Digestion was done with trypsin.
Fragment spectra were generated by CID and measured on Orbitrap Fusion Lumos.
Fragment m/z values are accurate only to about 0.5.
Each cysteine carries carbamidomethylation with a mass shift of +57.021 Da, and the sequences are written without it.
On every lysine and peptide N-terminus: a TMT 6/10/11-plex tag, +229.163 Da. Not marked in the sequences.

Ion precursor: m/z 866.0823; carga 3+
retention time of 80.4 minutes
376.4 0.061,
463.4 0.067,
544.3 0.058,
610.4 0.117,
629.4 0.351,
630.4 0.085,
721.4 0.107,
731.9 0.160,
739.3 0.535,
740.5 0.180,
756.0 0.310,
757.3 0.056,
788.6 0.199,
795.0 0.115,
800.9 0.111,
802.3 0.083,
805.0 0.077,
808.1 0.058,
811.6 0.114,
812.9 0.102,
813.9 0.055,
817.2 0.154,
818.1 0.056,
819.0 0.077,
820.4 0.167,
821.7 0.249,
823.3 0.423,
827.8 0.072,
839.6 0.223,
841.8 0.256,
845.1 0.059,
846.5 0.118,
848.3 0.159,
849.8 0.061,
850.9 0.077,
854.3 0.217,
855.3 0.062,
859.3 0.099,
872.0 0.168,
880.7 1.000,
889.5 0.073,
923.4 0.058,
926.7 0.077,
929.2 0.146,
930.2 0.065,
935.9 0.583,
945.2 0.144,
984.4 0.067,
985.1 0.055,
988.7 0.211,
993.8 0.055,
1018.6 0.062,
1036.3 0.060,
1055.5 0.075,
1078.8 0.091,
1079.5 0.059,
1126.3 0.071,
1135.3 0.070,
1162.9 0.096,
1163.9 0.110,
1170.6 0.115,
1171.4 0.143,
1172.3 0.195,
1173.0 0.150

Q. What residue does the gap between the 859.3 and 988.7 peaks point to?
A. The gap comes to 129.4. The residue that fits is glutamate (E), residue mass 129.0.

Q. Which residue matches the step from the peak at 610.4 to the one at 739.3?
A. With a residue mass of 129.0, glutamate (E) matches the gap of 128.9.

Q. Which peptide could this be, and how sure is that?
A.
- LNGDTEEGFNRLS[Phospho]DEFSK (prob. 99%)

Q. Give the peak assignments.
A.
880.7 → b14-H3PO4++
935.9 → y14-H3PO4++
739.3 → y4
823.3 → b13-H3PO4++
629.4 → b4
756.0 → y11-H3PO4++
854.3 → y5
988.7 → b7
788.6 → b12++
872.0 → b13++
731.9 → b11++
929.2 → b14++
945.2 → b15-H3PO4++
610.4 → y3
721.4 → y4-H2O
859.3 → b6
630.4 → b4 isotope
805.0 → y11++
463.4 → y2
984.4 → y14++
855.3 → y5 isotope
1018.6 → b16-H3PO4++
376.4 → y1
923.4 → y6-H3PO4